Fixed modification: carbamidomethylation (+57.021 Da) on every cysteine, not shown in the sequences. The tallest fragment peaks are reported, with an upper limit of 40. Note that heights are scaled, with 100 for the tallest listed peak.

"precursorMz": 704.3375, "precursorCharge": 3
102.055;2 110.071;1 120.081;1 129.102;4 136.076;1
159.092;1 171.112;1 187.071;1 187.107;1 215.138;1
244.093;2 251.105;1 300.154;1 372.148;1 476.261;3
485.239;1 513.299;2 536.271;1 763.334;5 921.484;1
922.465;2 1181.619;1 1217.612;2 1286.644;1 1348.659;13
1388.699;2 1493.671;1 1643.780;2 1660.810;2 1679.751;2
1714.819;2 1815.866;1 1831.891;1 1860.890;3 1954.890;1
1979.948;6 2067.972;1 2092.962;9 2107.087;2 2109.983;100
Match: RAQYEDIANRSRAEAETM
Match probability: 0.90
PTMs: none | Elemental formula: C85H139N29O32S | Monoisotopic mass: 2109.9862 Da | Mass error: +2.1 ppm | Share of listed intensity explained: 17% | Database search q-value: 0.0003
Fragment ions: 102.06 is Imm-E, 136.08 is Imm-Y, 251.11 is y2, 763.33 is b6, 1348.66 is y12, 1643.78 is b14-17, 1660.81 is b14, 1714.82 is b15-17, 1860.89 is b16, 1954.89 is y17

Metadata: Source organism: Mus musculus. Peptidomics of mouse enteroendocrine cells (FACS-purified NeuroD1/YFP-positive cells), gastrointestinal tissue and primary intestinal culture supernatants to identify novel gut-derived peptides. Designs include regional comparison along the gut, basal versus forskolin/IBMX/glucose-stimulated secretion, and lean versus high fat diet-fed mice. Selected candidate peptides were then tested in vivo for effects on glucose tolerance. These peptides were analyzed without prior protease digestion. MS instrument: Q Exactive.